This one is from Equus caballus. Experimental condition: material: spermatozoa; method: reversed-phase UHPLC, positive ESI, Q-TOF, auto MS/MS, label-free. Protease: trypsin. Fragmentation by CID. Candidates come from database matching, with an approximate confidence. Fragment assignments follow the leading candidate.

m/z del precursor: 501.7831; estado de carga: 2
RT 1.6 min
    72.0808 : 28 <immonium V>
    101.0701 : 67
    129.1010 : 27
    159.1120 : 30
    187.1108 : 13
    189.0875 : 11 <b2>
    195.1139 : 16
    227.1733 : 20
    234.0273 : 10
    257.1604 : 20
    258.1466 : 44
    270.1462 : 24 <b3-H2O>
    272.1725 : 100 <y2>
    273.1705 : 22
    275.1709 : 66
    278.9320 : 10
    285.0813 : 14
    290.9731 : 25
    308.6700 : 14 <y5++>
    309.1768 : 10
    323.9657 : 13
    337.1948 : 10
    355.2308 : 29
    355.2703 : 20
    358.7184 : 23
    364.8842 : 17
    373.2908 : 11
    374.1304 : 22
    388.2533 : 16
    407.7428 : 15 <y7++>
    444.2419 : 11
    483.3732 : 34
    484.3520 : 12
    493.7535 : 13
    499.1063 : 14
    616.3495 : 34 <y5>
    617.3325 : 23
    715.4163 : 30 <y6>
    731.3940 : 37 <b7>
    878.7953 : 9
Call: TSVVSKEPR (good)
Formula: C42H75N13O15
Matched intensity: 30%
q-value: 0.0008